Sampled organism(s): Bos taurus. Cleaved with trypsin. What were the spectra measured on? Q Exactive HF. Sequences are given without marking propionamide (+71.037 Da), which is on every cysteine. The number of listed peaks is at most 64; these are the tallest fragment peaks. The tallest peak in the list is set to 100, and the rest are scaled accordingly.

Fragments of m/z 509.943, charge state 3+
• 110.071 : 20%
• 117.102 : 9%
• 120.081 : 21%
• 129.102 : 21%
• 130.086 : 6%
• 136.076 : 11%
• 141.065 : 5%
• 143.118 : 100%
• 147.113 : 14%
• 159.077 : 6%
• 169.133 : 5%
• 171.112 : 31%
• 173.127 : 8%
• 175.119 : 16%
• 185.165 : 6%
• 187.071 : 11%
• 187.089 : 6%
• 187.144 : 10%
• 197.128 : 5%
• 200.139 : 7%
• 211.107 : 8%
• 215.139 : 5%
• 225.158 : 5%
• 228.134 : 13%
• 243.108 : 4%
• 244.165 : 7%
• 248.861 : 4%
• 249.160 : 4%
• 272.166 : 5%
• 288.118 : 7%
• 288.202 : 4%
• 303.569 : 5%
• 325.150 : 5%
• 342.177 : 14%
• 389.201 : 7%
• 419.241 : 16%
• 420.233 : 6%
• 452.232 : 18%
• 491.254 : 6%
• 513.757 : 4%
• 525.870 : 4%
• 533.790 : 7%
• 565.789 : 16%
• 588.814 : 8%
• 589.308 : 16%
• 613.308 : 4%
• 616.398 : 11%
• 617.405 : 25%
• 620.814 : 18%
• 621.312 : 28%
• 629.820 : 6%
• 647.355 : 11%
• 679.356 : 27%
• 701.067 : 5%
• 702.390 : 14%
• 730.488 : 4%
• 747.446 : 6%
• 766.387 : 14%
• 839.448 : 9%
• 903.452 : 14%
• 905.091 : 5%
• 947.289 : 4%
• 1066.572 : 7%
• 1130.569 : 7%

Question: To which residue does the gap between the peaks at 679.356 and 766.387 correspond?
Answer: Taking the difference yields 87.031, in agreement with serine (S), residue mass 87.032.

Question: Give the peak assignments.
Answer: 175.12: y1+, 419.24: y3+, 679.36: y5+, 766.39: y6+, 903.45: y7+, 452.23: y7++, 1130.57: y9+, 565.79: y9++, 629.82: y10++, 171.11: b2+, 702.39: y6-CH4SO+, 839.45: y7-CH4SO+, 1066.57: y9-CH4SO+, 533.79: y9-CH4SO++, 620.81: y10-H2O++, 621.31: y10-NH3++, 143.12: a2+, 200.14: internal VQ-CO, 228.13: internal VQ, 243.11: internal QN, 342.18: internal VQN, 110.07: imm H, 120.08: imm F

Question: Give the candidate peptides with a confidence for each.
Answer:
- GIVQNLHSM(+15.99)LPFR, 0.99